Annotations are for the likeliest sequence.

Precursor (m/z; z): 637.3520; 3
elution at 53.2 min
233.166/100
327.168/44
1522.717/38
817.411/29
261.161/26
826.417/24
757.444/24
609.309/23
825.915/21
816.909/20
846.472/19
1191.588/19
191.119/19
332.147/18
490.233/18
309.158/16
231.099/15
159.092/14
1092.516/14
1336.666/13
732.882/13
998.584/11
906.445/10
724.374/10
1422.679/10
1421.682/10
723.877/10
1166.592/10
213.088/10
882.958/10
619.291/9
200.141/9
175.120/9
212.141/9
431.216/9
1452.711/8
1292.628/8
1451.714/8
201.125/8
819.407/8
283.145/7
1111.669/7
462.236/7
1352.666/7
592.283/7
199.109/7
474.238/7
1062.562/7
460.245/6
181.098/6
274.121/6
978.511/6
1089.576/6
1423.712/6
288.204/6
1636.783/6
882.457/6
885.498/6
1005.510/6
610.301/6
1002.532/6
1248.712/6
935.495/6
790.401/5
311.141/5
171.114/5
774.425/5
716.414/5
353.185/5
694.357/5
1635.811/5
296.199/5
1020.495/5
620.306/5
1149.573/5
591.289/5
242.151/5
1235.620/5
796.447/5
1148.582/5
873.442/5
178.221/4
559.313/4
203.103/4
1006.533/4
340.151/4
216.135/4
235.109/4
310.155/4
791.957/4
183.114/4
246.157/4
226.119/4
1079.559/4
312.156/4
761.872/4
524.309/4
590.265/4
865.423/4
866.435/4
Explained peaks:
175.120 → y1 +R
288.204 → y2 +L
757.444 → y6
885.498 → y7 +Q
998.584 → y8 +L
1111.669 → y9 +L
846.472 → y15²⁺
490.233 → b5
191.119 → a2
462.236 → a5
Peptide matches: {"AFGDVTAHLLQPC(+57.02)LVLR": "very likely, 90%"}
Mods: carbamidomethylation on C13
Elemental formula: C86H140N24O23S
Explained intensity: 12%
Bonds covered: 8 of 16
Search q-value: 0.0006
Measured neutral mass: 1909.034 Da

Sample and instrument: The sample was taken from Homo sapiens. Recorded for this sample: strain: HEK-293T; material: cells; genotype: Flag empty vector; treatment: anti-Flag immunoprecipitation; time: 48 h after transfection; extract: Flag M2-agarose pull-down, SDS-PAGE. Peptides were generated by digestion with trypsin. Recorded with HCD fragmentation (instrument: Orbitrap Fusion Lumos).